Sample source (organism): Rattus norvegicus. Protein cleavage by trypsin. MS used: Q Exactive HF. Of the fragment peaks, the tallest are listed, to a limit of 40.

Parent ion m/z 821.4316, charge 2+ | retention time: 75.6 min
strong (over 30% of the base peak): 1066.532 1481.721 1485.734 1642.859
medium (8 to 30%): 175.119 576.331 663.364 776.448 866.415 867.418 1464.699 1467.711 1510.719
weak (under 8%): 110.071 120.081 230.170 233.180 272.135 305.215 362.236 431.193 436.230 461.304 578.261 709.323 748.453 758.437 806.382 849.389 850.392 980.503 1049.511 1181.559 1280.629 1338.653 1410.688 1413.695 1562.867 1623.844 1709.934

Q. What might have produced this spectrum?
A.
* [TMTpro]-GVDSIPGFEFNR | 99%

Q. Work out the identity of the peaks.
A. 120.08 -> F immonium | 175.12 -> y1 | 272.14 -> y2-17 | 305.22 -> whole tag | 362.24 -> b1 | 431.19 -> int. PGFE | 436.23 -> y3 | 461.30 -> b2 | 576.33 -> b3 | 578.26 -> int. PGFEF | 663.36 -> b4 | 748.45 -> a5 | 758.44 -> b5-18 | 776.45 -> b5 | 849.39 -> y7-17 | 866.42 -> y7 | 1049.51 -> y9-17 | 1066.53 -> y9 | 1181.56 -> y10 | 1280.63 -> y11

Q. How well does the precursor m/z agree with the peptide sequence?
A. By calculation the m/z is 821.4314, which means an error of +0.2 ppm.

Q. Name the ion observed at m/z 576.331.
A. Peak at m/z 576.331, assigned b3: the first 3 residues (GVD), charge 1+.